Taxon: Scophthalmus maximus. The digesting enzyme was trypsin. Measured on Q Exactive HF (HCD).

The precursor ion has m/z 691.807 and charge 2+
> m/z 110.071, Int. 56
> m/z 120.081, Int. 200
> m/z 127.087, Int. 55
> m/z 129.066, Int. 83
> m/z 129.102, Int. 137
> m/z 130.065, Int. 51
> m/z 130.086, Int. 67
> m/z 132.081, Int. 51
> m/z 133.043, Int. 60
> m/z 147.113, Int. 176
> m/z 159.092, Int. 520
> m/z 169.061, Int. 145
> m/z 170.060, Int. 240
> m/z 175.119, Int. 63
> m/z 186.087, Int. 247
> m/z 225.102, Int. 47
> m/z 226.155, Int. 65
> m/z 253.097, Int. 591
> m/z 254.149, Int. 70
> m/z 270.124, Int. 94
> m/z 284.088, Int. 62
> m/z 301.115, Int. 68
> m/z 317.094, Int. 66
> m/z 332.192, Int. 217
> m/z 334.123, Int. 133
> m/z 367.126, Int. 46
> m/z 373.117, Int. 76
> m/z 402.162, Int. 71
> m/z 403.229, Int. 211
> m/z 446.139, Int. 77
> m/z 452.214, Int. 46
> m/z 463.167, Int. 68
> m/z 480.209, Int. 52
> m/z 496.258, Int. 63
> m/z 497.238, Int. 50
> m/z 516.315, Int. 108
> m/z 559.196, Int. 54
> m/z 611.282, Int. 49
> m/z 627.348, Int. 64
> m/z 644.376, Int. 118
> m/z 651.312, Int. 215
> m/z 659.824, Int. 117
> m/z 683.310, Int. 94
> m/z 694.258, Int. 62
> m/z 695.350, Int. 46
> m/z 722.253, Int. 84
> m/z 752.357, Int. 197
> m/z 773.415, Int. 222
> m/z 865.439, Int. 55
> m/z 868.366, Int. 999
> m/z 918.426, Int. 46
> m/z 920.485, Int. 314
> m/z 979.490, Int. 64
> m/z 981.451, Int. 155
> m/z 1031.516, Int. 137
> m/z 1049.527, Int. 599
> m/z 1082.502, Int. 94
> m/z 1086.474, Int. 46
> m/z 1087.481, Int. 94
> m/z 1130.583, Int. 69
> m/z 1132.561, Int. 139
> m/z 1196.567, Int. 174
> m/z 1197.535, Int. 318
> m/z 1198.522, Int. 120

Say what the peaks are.
147.113 [y1], 496.258 [y3], 611.282 [y4], 868.366 [y6], 981.451 [y7], 1082.502 [y8], 1197.535 [y9], 186.087 [b2], 301.115 [b3], 402.162 [b4], 129.102 [y1-H2O], 130.086 [y1-NH3], 169.061 [b2-NH3], 284.088 [b3-NH3], 497.238 [b5-H2O], 373.117 [internal PC(cam)D], 559.196 [internal PC(cam)DW], 133.043 [C(cam) immonium], 159.092 [W immonium]

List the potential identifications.
GQDTLPC(cam)DWYK, firm
Probably co-isolated: WM(ox)EFEQLAGQK, 2+, precursor 691.82. Ions: 332.192 [y3], 334.123 [b2], 403.229 [y4], 463.167 [b3], 516.315 [y5], 644.376 [y6], 773.415 [y7], 920.485 [y8], 1049.527 [y9], 1196.567 [y10]